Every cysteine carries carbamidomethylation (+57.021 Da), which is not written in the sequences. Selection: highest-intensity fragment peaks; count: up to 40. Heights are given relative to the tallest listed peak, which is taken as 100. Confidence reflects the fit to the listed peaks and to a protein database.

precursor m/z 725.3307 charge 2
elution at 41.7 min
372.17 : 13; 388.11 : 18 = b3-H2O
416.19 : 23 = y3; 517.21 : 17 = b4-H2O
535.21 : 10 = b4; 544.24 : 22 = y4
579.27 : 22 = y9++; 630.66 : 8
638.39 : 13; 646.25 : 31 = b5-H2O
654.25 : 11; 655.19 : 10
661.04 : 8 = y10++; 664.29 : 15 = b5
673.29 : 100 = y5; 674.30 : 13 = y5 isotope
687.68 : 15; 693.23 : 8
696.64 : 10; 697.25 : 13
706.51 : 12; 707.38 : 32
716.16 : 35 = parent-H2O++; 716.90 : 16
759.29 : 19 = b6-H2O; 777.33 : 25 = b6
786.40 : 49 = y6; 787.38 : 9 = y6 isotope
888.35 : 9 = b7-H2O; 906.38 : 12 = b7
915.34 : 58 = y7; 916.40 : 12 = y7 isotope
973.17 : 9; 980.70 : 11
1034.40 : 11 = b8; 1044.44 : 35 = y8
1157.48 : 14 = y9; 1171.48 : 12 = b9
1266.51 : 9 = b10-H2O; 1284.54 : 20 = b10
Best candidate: EYLEEIEQHLM[Oxidation]
Posterior probability: 0.99
Modifications: oxidation on M11
Formula: C63H96N14O23S
Monoisotopic mass: 1448.6493 Da
Explained intensity: 77%
Measured neutral mass: 1448.647 Da
Termini: one end was not made by the enzyme

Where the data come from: Instrument: Orbitrap Fusion ETD, CID. Fragment masses are of low resolution, good to about 0.5 m/z. Origin: chemical peptide synthesis.